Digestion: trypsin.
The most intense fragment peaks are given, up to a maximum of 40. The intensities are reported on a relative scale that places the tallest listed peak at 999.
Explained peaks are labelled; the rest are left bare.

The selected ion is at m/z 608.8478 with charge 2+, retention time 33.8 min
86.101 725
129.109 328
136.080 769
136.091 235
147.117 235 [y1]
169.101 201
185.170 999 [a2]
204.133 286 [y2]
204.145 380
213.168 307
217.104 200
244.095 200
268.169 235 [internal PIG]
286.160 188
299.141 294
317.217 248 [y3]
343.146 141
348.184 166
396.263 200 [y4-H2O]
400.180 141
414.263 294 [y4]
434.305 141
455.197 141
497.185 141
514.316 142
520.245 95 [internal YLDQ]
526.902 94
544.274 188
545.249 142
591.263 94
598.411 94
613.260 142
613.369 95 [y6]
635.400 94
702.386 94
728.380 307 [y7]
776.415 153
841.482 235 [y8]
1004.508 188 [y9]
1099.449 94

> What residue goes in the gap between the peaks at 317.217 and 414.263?
They sit 97.046 apart, and that matches proline (P) (residue mass 97.053).

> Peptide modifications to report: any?
No modification to report.

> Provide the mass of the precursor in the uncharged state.
Neutral mass: 1215.681 Da; formula: (m/z − 1.00728) × 2.

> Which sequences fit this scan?
VIYLDQAPIGK (near certain, 99%)

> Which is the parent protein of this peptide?
UvrABC system protein A (uvrA, P56474, Helicobacter pylori), residues 676 to 686.

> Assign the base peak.
The signal at m/z 185.170 is annotated a2: the first 2 residues (VI), charge 1+, minus CO.